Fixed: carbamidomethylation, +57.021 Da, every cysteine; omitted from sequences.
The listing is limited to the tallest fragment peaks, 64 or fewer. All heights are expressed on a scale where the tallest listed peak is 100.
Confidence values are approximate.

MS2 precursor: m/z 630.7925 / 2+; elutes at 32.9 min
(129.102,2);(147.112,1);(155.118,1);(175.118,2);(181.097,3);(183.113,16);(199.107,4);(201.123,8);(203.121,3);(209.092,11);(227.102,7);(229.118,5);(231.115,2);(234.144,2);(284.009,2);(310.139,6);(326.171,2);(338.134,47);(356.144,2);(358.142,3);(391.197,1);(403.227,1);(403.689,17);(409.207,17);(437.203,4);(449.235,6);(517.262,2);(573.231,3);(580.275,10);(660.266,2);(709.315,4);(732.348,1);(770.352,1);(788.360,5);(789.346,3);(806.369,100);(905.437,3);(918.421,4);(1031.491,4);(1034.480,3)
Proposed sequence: EPEVPEMSQSK (prob. 99%)
PTMs: none | Chemical formula: C52H85N13O21S | Precursor error: +0.1 ppm | Explained intensity: 79% | Protein's organism: Homo sapiens | Neutral mass: 1259.570 Da | Order not fixed by the main ion series: E1-P2, S8-Q9
Annotated peaks:
(129.102,2) [y1-18];(147.112,1) [y1];(155.118,1) [unassigned];(175.118,2) [unassigned];(181.097,3) [unassigned];(183.113,16) [unassigned];(199.107,4) [a2];(201.123,8) [internal EV-28];(203.121,3) [unassigned];(209.092,11) [b2-18];(227.102,7) [b2];(229.118,5) [internal EV];(231.115,2) [unassigned];(234.144,2) [y2];(284.009,2) [unassigned];(310.139,6) [unassigned];(326.171,2) [internal PEV];(338.134,47) [b3-18];(356.144,2) [b3];(358.142,3) [internal PEM];(391.197,1) [unassigned];(403.227,1) [unassigned];(403.689,17) [y7^2];(409.207,17) [unassigned];(437.203,4) [b4-18];(449.235,6) [y4];(517.262,2) [unassigned];(573.231,3) [internal PEMSQ];(580.275,10) [y5];(660.266,2) [internal PEMSQS];(709.315,4) [y6];(732.348,1) [unassigned];(770.352,1) [unassigned];(788.360,5) [y7-18];(789.346,3) [y7-17];(806.369,100) [y7];(905.437,3) [y8];(918.421,4) [unassigned];(1031.491,4) [unassigned];(1034.480,3) [y9]

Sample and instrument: Sample source (organism): Homo sapiens. The peptide ions were fragmented by HCD.